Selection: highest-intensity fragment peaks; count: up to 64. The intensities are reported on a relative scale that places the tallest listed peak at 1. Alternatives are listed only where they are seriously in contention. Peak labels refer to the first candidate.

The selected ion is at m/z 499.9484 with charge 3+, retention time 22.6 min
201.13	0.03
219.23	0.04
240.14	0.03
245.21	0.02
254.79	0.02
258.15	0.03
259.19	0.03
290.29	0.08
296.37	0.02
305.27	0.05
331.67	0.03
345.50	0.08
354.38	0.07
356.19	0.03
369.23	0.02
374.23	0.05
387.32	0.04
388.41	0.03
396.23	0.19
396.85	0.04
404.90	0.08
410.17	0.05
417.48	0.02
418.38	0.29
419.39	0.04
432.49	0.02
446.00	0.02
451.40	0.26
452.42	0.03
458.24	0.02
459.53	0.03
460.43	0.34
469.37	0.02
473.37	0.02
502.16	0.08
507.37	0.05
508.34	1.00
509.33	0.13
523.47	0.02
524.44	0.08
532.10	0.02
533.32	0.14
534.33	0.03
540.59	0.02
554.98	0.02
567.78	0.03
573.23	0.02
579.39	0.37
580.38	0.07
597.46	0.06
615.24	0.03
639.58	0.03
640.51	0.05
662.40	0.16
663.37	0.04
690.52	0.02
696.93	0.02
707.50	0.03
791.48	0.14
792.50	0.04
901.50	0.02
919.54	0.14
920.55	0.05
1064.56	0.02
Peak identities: y1 at 451.40; y2 at 508.34; y2^2 at 254.79; y3 at 579.39; y3^2 at 290.29; y4 at 707.50; y4^2 at 354.38; b1 at 418.38; b2 at 533.32; b3 at 662.40; b4 at 791.48; b4^2 at 396.23; b5 at 919.54; b5^2 at 460.43; b7^2 at 524.44; b5-18 at 901.50; b1+i at 419.39; y1+i at 452.42; y2+i at 509.33; b2+i at 534.33; y3+i at 580.38; b3+i at 663.37; b4+i at 792.50; b5+i at 920.55
Suggested sequence: [+304.2054]-LDEEQAGK[+304.2054] - 0.99
PTMs: an iTRAQ 8-plex tag on the N-terminus and an iTRAQ 8-plex tag on K8; Elemental formula: C50[13C]14H108N16[15N]2O22; Precursor mass error: -4.2 ppm; Cleavages seen: 7 of 7; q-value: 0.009; Stretches of unproven order: none

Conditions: Source organism: Rattus rattus. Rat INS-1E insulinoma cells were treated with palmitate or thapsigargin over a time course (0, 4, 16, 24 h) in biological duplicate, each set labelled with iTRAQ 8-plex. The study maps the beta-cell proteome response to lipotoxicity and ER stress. Experimental condition: material: INS-1E insulinoma cells; strain: INS-1E. Digest: trypsin. Run on LTQ Orbitrap Velos, fragmented with CID. Fragment m/z values are accurate only to about 0.5.